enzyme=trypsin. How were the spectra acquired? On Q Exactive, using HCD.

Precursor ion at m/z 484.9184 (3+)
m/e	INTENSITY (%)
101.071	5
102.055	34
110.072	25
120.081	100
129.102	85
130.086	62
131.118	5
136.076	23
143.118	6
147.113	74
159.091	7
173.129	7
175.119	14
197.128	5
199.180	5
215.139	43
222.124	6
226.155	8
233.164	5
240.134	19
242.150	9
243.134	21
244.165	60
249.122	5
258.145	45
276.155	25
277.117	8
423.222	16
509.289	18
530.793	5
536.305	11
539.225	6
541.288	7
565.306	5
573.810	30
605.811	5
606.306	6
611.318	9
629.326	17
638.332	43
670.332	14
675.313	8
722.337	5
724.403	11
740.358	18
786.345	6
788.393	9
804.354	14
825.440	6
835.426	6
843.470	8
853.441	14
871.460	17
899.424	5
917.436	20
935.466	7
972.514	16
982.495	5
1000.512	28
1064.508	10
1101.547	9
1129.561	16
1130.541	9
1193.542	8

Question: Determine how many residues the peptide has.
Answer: Residue count: 11.

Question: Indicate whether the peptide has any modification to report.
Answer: Yes. Mods: oxidation on M4.

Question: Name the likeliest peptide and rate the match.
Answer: {"IEEM[Oxidation]RLELFEK": "high"}

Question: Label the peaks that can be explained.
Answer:
m/z 147.11: y1
m/z 276.16: y2
m/z 423.22: y3
m/z 536.31: y4
m/z 541.29: y8(2+)
m/z 605.81: y9(2+)
m/z 670.33: y10(2+)
m/z 243.13: b2
m/z 675.31: b5
m/z 788.39: b6
m/z 917.44: b7
m/z 129.10: y1-18
m/z 130.09: y1-17
m/z 258.15: y2-18
m/z 509.29: y8-64(2+)
m/z 573.81: y9-64(2+)
m/z 638.33: y10-64(2+)
m/z 611.32: b5-64
m/z 724.40: b6-64
m/z 853.44: b7-64
m/z 899.42: b7-18
m/z 215.14: a2
m/z 249.12: internal FE-28
m/z 277.12: internal FE
m/z 102.06: imm. E
m/z 120.08: imm. F

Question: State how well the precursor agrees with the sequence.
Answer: From the calculated m/z, 484.9183, an error of +0.2 ppm follows.

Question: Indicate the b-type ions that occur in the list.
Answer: b2, b5, b6 and b7.